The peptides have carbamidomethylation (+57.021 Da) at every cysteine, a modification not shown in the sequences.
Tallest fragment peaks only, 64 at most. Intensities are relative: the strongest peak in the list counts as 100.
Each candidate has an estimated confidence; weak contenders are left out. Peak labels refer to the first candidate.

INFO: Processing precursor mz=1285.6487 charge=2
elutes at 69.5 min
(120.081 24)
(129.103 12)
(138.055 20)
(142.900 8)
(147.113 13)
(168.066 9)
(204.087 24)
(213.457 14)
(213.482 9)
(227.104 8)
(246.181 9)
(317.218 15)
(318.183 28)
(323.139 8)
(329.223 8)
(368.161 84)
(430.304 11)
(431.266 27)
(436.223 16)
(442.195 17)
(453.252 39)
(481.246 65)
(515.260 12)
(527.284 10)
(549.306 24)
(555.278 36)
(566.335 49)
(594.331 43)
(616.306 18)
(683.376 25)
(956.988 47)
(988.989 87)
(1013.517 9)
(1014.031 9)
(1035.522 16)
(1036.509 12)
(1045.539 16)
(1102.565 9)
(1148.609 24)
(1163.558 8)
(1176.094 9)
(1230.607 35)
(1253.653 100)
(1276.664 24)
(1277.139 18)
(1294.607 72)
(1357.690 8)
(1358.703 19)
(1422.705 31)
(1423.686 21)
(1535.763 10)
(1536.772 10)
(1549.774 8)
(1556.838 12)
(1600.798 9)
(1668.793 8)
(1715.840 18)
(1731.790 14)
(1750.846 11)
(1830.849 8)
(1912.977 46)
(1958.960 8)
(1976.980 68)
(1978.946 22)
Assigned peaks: 147.11 -> y1, 246.18 -> y2, 317.22 -> y3, 430.30 -> y4, 1294.61 -> y11, 1422.71 -> y12, 1535.76 -> y13, 1750.85 -> y15, 1976.98 -> y17, 988.99 -> y17²⁺, 1045.54 -> y18²⁺, 368.16 -> b3, 481.25 -> b4, 594.33 -> b5, 1035.52 -> b9, 1148.61 -> b10, 129.10 -> y1-H2O, 1230.61 -> y11-CH4SO, 1358.70 -> y12-CH4SO, 1912.98 -> y17-CH4SO, 1958.96 -> y17-H2O, 956.99 -> y17-CH4SO²⁺, 1036.51 -> y18-H2O²⁺, 453.25 -> a4, 566.34 -> a5, 1253.65 -> prec-CH4SO²⁺, 1276.66 -> prec-H2O²⁺, 1277.14 -> prec-NH3²⁺, 227.10 -> internal-PE, 318.18 -> internal-GFL, 431.27 -> internal-GFLL, 442.20 -> internal-PESQ, 555.28 -> internal-PESQI, 683.38 -> internal-PESQIK, 120.08 -> Imm-F, 1536.77 -> y13 isotope
Call: YGFLLPESQIKPTCEETM[+15.9949]LAVK
Match confidence: near certain
Also possible: none
Modifications: oxidation on M18
Elemental formula: C115H184N26O36S2
Precursor error: +0.8 ppm
Cleavages seen: 11 of 21
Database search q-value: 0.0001
From protein: Carboxypeptidase B (cpb1, F1QJN9)
Location: 384-405
Organism: Danio rerio
Measured neutral mass: 2569.283 Da
Stretches of unproven order: Y1-F3, P6-E7, S8-Q9, P12-M18

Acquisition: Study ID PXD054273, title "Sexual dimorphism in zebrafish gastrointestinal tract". Sample origin: Danio rerio. Proteins were digested with trypsin. The instrument was Q Exactive HF, and the fragmentation method was HCD.